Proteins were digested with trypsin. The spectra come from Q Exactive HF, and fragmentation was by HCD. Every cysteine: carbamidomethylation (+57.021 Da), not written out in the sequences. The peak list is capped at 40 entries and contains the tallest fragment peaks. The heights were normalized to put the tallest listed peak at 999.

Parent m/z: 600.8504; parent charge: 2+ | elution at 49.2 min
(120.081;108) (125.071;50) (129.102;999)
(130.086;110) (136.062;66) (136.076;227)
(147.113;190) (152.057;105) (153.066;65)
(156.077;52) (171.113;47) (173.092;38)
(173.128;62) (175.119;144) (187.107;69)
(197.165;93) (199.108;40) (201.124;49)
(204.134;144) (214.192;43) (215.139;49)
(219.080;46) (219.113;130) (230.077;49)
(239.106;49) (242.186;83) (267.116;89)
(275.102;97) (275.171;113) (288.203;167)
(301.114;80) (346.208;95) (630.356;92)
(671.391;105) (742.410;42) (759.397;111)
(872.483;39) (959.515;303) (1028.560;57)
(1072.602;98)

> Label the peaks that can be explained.
y1 +K: 147.11
y2 +G: 204.13
y3 +A: 275.17
y4 +A: 346.21
y7 +GNI: 630.36
y8 +E: 759.40
y9 +I: 872.48
y10 +S: 959.52
y11 +I: 1072.60
b2 +KI: 242.19
b7: 742.41
y1-H2O: 129.10
y1-NH3: 130.09
y2-NH3: 187.11
a2: 214.19
internal EGN: 301.11

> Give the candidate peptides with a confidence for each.
1) KISIEGNIAAGK | very strong